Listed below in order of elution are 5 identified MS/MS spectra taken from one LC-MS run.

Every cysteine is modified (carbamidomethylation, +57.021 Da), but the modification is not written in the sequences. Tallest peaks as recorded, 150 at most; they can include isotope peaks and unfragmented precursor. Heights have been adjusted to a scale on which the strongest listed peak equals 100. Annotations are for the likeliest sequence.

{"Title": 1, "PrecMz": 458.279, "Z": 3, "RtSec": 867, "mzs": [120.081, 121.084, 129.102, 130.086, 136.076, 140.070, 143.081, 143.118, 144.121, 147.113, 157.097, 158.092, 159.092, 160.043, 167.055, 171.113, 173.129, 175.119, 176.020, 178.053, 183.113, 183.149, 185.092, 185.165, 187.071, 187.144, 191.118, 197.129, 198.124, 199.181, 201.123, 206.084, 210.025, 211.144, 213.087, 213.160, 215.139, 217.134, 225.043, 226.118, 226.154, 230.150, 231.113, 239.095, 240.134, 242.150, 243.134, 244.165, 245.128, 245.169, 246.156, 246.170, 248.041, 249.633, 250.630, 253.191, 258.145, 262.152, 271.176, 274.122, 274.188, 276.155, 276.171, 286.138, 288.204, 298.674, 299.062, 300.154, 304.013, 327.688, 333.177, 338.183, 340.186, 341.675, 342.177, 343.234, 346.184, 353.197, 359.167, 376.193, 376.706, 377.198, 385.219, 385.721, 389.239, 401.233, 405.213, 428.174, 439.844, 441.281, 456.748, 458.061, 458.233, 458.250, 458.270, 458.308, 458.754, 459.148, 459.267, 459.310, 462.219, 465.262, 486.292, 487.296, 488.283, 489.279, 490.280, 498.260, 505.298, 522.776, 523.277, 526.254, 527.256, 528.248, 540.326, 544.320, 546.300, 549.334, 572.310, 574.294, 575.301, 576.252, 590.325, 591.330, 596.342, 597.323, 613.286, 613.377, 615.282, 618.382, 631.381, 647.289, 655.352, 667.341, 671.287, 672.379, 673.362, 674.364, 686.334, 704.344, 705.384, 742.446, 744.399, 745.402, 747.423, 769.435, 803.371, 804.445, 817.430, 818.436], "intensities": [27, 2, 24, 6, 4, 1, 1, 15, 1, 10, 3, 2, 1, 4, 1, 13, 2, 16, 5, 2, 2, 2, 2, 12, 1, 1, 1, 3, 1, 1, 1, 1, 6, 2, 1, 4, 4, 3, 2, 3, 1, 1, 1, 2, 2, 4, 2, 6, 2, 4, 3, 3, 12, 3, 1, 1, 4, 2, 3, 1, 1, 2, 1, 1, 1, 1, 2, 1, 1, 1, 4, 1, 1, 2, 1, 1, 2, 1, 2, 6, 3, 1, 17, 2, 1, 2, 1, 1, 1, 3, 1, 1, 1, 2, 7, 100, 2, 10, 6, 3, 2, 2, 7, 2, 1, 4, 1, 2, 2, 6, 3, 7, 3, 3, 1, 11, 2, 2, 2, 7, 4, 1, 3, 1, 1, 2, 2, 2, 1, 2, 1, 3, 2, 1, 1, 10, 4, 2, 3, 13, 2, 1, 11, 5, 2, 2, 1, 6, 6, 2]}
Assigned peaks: y1 147.113 | y2 276.155 | y3 389.239 | y4 486.292 | y6 742.446 | y10^2 613.377 | b2 276.171 | b3 405.213 | b5 631.381 | b9^2 549.334 | y1-H2O 129.102 | y1-NH3 130.086 | y2-H2O 258.145 | y5-H2O 596.342 | y5-NH3 597.323 | y5-H2O^2 298.674 | imm F 120.081 | imm F+i 121.084
Candidate: FKELLKQPLEK [0.99]
Modifications: none; Calculated monoisotopic mass: 1371.8126 Da; From protein: NACHT, LRR and PYD domains-containing protein 9 (NLRP9, Q7RTR0); Species: Homo sapiens; Stretches of unproven order: K6-Q7
Likely also present: FPQGAQLR (2+, m/z 458.75): y1 175.119 | b2 245.128 | y2 288.204 | y4 487.296 | y5 544.320 | y6 672.379 | y7 769.435

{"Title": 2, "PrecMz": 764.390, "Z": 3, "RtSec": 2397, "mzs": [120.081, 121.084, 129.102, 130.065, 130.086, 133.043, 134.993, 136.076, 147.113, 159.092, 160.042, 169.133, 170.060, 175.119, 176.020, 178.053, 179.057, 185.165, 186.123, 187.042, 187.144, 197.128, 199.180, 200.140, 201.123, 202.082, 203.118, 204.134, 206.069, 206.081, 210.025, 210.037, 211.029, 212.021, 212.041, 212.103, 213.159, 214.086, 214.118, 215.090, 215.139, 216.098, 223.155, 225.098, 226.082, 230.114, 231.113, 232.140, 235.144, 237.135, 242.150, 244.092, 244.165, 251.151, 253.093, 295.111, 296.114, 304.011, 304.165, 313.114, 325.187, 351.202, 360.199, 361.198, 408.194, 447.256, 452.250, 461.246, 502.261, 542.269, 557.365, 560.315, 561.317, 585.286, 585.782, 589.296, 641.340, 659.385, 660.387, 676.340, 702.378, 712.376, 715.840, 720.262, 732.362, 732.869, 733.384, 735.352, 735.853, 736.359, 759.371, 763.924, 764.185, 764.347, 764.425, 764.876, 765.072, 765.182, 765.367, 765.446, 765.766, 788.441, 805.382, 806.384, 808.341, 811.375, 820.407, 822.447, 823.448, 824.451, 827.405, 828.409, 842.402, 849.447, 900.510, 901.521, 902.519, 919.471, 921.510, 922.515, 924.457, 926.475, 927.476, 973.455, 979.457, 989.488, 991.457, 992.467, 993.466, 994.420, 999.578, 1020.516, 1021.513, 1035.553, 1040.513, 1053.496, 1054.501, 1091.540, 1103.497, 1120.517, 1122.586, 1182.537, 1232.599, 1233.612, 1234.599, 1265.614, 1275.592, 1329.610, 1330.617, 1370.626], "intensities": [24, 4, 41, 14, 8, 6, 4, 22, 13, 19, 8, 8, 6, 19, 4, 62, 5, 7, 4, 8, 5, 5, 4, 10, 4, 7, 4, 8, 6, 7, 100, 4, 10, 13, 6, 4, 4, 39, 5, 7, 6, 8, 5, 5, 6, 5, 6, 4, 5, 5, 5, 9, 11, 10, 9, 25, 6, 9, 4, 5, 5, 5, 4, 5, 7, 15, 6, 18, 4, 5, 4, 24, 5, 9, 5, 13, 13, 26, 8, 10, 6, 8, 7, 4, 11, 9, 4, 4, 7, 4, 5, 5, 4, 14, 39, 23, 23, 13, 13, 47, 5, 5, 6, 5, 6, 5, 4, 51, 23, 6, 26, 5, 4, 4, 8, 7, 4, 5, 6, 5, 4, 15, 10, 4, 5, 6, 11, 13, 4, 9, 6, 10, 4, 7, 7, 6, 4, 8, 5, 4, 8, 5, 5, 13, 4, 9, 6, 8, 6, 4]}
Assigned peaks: y1 175.119 | y2 232.140 | y3 360.199 | y4 461.246 | y5 560.315 | y6 659.385 | y7 822.447 | y8 921.510 | y9 1035.553 | y10 1122.586 | b2 251.151 | b4 542.269 | b5 641.340 | b6 712.376 | b7 827.405 | b8 926.475 | b9 1040.513 | b10^2 585.286 | b12 1370.626 | b13^2 735.352 | y8-H2O^2 452.250 | y11-H2O 1233.612 | y11-NH3 1234.599 | b3-H2O 361.198 | a2 223.155 | imm Y 136.076 | y5+i 561.317 | b10^2+i 585.782 | y6+i 660.387 | b13^2+i 735.853 | b13^2+2i 736.359 | y7+i 823.448 | y7+2i 824.451 | b7+i 828.409 | y8+i 922.515 | b8+i 927.476
Candidate: HLQYVADVNESNVYVVTQGR [0.99]
Modifications: none; Calculated monoisotopic mass: 2290.1342 Da; From protein: Growth factor receptor-bound protein 7 (GRB7, Q14451); Species: Homo sapiens; Stretches of unproven order: H1-L2, Q3-Y4

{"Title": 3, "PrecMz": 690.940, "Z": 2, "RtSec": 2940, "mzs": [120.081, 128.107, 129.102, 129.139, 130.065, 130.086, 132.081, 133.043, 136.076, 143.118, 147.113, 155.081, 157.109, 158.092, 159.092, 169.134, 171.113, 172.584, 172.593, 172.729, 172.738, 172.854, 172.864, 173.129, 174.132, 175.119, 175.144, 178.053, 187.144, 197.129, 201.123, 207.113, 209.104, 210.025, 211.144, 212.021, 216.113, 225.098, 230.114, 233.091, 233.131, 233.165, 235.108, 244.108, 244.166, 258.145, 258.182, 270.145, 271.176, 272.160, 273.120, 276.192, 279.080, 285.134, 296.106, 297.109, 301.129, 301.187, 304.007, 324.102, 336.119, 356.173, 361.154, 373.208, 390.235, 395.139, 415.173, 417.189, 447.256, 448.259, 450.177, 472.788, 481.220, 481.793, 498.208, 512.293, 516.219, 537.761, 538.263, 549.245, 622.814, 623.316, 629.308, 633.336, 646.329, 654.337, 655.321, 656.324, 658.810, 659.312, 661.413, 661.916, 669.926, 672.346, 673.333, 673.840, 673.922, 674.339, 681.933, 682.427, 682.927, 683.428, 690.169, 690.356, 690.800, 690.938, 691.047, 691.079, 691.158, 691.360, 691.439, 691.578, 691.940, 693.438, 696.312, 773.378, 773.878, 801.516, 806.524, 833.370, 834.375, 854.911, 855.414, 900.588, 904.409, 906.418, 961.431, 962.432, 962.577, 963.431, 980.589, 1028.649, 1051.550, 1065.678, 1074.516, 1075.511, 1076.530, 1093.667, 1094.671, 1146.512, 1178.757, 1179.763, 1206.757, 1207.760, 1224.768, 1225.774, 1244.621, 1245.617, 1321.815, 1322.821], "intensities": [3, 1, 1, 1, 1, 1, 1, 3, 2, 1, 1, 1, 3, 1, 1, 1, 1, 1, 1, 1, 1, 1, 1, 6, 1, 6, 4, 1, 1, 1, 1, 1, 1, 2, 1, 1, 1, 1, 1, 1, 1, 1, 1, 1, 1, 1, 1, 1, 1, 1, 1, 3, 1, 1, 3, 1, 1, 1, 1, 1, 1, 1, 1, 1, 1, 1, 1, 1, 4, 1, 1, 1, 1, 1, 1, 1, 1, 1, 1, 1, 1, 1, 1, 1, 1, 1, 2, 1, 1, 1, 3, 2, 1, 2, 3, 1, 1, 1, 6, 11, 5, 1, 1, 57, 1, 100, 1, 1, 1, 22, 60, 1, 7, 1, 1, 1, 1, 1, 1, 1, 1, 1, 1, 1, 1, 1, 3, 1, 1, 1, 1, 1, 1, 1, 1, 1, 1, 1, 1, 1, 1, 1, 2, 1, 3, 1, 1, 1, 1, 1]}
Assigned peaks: y1 175.119 | y7 801.516 | y8 900.588 | y9 1028.649 | y11 1224.768 | b6 693.438 | b7 806.524 | b9 980.589 | b10 1093.667 | b11 1206.757 | y1-H2O 157.109 | y1-NH3 158.092 | y2-NH3 271.176 | b9-H2O 962.577 | b9-H2O^2 481.793 | a10 1065.678 | a11 1178.757 | precursor-H2O^2 681.933 | precursor-NH3^2 682.427 | precursor^2 690.938 | precursor-NH3^2+i 682.927 | precursor-NH3^2+2i 683.428 | b10+i 1094.671 | a11+i 1179.763 | b11+i 1207.760 | y11+i 1225.774
Candidate: RPVQVLLSSLLR [0.99]
Modifications: none; Calculated monoisotopic mass: 1379.8613 Da; From protein: NACHT, LRR and PYD domains-containing protein 4 (NLRP4, Q96MN2); Species: Homo sapiens; Stretches of unproven order: P2-V3

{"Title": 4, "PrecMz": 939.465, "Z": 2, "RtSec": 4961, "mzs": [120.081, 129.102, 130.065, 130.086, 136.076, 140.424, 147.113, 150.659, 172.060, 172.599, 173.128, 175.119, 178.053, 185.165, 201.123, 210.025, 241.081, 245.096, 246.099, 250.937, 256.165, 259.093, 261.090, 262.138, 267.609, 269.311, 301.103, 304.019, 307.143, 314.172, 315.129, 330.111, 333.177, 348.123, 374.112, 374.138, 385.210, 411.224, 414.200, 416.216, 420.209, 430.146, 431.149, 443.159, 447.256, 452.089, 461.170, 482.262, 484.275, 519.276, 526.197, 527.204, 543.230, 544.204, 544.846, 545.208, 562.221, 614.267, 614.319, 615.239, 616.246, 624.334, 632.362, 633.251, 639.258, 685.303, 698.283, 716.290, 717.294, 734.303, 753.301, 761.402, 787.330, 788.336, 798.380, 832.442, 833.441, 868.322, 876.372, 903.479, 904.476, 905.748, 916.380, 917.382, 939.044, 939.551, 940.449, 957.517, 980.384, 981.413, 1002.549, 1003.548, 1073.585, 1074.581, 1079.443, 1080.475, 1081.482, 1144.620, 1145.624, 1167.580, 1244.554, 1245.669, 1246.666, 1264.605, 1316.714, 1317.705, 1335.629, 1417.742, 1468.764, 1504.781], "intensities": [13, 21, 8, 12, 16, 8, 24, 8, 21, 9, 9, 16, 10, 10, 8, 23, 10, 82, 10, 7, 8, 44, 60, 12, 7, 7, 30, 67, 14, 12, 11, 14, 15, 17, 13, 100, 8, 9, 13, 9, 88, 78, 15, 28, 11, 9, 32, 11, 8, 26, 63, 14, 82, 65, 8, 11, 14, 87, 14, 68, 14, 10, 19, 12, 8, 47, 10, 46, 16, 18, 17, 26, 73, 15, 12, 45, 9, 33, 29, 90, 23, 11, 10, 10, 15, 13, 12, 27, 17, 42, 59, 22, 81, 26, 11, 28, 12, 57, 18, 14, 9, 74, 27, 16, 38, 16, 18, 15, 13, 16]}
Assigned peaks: y1 147.113 | y2 262.138 | y3 333.177 | y4 420.209 | y5 519.276 | y6 632.362 | y7 761.402 | y8 832.442 | y9 903.479 | y10 1002.549 | y11 1073.585 | y12 1144.620 | y13 1245.669 | y14 1316.714 | y15 1417.742 | y16 1504.781 | b2 245.096 | b3 374.138 | b4 461.170 | b5 562.221 | b6 633.251 | b7 734.303 | b9 876.372 | y1-H2O 129.102 | y1-NH3 130.086 | b4-H2O 443.159 | b5-H2O 544.204 | b6-H2O 615.239 | b7-H2O 716.290 | b8-H2O 787.330 | internal-ME 261.090 | internal-AEL 314.172 | internal-MES-H2O 330.111 | internal-MES 348.123 | internal-AAEL 385.210 | b2+i 246.099 | b5-H2O+i 545.208 | b6-H2O+i 616.246 | b7-H2O+i 717.294 | b8-H2O+i 788.336 | y8+i 833.441 | y9+i 904.476 | y10+i 1003.548 | y11+i 1074.581 | y12+i 1145.624 | y13+i 1246.666
Candidate: (ac)-AMESTATAAVAAELVSADK [0.99]
Modifications: acetylation on the N-terminus; Calculated monoisotopic mass: 1876.9088 Da; From protein: Nuclear autoantigenic sperm protein (NASP, P49321); Species: Homo sapiens; Stretches of unproven order: A1-M2

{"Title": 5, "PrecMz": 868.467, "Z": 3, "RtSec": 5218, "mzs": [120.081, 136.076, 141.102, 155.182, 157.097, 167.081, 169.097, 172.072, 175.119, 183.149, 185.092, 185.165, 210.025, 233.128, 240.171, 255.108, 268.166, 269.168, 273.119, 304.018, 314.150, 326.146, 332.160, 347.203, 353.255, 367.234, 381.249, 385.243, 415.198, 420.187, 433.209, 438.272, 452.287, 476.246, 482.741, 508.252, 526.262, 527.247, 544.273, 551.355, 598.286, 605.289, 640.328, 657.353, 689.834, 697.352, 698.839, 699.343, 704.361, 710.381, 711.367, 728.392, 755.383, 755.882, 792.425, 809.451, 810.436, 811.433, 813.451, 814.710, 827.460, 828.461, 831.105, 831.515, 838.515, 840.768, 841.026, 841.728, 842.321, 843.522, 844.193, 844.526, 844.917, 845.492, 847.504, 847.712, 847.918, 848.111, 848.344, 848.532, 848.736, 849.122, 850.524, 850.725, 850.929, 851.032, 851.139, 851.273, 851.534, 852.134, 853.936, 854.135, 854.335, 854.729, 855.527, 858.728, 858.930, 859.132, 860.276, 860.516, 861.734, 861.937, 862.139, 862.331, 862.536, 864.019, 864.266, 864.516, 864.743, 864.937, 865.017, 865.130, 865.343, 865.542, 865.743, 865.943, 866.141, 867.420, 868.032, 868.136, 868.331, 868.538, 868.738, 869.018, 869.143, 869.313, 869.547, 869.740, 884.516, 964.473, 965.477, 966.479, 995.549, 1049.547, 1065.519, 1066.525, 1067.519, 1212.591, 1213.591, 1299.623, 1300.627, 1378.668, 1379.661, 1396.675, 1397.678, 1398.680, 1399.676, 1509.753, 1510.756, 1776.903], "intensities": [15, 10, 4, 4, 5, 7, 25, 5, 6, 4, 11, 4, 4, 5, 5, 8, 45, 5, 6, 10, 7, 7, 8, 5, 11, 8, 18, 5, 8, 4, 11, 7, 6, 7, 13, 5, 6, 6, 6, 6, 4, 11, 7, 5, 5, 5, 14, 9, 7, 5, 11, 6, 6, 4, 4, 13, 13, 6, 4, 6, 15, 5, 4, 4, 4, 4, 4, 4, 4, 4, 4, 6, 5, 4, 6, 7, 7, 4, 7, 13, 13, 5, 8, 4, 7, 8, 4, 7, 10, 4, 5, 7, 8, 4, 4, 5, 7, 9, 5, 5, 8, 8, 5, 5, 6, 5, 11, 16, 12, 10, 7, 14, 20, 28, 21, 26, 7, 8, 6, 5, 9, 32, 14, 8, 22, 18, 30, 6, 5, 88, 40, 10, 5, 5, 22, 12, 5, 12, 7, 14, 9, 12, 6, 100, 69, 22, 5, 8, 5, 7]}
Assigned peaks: y1 175.119 | y3 347.203 | y4 476.246 | y5 605.289 | y6 704.361 | y8 964.473 | y8^2 482.741 | y9 1065.519 | y10 1212.591 | y11 1299.623 | y12 1396.675 | y12^2 698.839 | y13 1509.753 | y13^2 755.383 | y16 1776.903 | b2 172.072 | b3 273.119 | b6 544.273 | b7 657.353 | b8 728.392 | b9 827.460 | b11 995.549 | y10-NH3^2 598.286 | y12-H2O 1378.668 | y12-H2O^2 689.834 | b3-H2O 255.108 | b4-H2O 326.146 | b6-H2O 526.262 | b6-NH3 527.247 | b7-NH3 640.328 | b8-H2O 710.381 | b8-NH3 711.367 | b9-H2O 809.451 | b9-NH3 810.436 | internal-PA-CO 141.102 | internal-PS-CO 157.097 | internal-PS-H2O 167.081 | internal-PA 169.097 | internal-PS 185.092 | internal-AVP 268.166 | internal-PSF-H2O 314.150 | internal-PSF 332.160 | internal-VPAV 367.234 | internal-IAVP 381.249 | internal-ASLI 385.243 | internal-PSFT 433.209 | imm F 120.081 | imm Y 136.076 | internal-AVP+i 269.168 | y12^2+i 699.343 | y13^2+i 755.882 | b9-NH3+i 811.433 | b9+i 828.461 | y8+i 965.477 | y8+2i 966.479 | y9+i 1066.525 | y10+i 1213.591 | y11+i 1300.627 | y12-H2O+i 1379.661 | y12+i 1397.678 | y12+2i 1398.680 | y12+3i 1399.676 | y13+i 1510.756
Candidate: GNTASLIAVPAVLPSFTPYVEETAR [0.99]
Modifications: none; Calculated monoisotopic mass: 2602.3643 Da; From protein: Mitotic checkpoint serine/threonine-protein kinase BUB1 beta (BUB1B, O60566); Species: Homo sapiens; Stretches of unproven order: G1-N2, A4-L6, P10-A11, P18-Y19, T23-A24

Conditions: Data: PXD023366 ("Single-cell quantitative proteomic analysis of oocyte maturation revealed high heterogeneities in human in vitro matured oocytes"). Sample from Homo sapiens. The peptides result from digestion with trypsin. Peptides were fragmented with HCD and the spectra were recorded on Q Exactive HF.